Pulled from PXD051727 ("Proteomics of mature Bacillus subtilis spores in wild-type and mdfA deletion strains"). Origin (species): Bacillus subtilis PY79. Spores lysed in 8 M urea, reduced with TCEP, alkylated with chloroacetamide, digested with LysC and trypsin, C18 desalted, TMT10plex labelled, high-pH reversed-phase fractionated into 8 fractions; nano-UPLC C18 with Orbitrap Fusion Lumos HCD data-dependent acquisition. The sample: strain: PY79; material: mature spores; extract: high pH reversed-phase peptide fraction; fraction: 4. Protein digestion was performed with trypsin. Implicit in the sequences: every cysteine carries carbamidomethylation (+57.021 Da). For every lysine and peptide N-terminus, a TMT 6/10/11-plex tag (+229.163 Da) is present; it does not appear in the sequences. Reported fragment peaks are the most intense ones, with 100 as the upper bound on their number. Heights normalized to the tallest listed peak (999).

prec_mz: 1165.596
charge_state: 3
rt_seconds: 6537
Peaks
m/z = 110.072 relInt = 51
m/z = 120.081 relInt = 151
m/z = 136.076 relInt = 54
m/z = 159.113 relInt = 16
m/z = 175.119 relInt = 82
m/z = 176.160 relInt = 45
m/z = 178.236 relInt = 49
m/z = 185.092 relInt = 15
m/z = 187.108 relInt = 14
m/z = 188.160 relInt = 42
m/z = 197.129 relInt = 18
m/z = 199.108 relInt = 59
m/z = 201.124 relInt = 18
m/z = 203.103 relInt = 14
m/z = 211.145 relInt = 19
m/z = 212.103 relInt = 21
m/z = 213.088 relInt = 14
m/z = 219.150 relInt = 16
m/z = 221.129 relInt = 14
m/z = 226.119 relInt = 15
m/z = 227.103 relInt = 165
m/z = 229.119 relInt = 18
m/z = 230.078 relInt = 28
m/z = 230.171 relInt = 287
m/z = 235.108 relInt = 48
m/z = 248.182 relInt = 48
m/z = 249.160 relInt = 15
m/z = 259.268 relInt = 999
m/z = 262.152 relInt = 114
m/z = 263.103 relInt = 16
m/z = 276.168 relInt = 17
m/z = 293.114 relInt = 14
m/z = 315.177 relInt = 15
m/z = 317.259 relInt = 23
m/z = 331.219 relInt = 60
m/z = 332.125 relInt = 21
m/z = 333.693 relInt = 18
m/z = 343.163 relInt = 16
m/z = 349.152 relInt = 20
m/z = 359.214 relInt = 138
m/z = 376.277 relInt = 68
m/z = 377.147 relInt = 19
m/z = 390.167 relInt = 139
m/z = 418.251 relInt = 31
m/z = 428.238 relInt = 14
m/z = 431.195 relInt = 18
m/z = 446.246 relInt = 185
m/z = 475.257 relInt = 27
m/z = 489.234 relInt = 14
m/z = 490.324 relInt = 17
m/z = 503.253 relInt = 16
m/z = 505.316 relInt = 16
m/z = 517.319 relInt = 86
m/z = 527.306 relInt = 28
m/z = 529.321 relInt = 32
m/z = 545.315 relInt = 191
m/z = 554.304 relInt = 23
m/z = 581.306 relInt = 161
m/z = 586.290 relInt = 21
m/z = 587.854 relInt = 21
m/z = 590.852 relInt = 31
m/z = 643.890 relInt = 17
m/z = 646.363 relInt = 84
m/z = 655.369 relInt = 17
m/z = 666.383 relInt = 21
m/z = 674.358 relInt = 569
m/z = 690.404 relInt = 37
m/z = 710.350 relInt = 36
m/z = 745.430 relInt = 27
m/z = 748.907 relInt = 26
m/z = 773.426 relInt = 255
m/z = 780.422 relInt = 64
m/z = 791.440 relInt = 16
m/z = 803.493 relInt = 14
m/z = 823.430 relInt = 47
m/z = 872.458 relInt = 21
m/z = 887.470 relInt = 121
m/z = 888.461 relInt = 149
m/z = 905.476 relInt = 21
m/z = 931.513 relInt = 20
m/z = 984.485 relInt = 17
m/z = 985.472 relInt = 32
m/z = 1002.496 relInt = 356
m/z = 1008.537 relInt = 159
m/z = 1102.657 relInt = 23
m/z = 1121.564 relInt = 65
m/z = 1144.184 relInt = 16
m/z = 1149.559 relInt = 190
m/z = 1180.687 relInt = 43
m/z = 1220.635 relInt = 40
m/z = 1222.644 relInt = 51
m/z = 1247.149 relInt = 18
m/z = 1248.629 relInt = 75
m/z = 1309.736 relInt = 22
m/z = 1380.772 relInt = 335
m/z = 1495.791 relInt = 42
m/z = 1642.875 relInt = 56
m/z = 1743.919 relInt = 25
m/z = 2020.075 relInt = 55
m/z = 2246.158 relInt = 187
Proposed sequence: ESVEVNN(deam)FVPEYLTFDAEKLEGTFTR via the M+1 peak (0.75); or ESVEVN(deam)NFVPEYLTFDAEKLEGTFTR via the M+1 peak (0.10)
Protein's organism: Bacillus subtilis
Assignments, taking the likeliest candidate:
  120.081 imm F
  136.076 imm Y
  159.113 int(SV-CO)
  175.119 y1
  187.108 int(SV)
  197.129 int(VP)
  199.108 int(PE-CO)
  201.124 int(VE-CO)
  227.103 int(PE)
  229.119 int(VE)
  230.078 int(NN(deam))
  230.171 whole tag
  235.108 int(N(deam)F-CO)
  263.103 int(N(deam)F)
  276.168 y2
  293.114 int(EY)
  331.219 a1
  343.163 int(EVN)
  359.214 b1
  377.147 int(NN(deam)F)
  390.167 int(PEY)
  418.251 a2
  428.238 b2-H2O
  446.246 b2
  489.234 int(VPEY)
  503.253 int(PEYL)
  517.319 a3
  527.306 b3-H2O
  545.315 b3
  581.306 y5
  590.852 y8^2+
  646.363 y9-H2O^2+
  655.369 y9^2+
  674.358 b4
  710.350 y6
  745.430 a5
  773.426 b5
  823.430 y7
  872.458 y13^2+
  887.470 b6
  984.485 b7-H2O
  985.472 b7-NH3
  1002.496 b7
  1121.564 a8
  1149.559 b8
  1180.687 y8
  1220.635 a9
  1248.629 b9
  1309.736 y9
  1380.772 y10
  1495.791 y11
  1642.875 y12
  1743.919 y13
  2020.075 y15
  2246.158 y17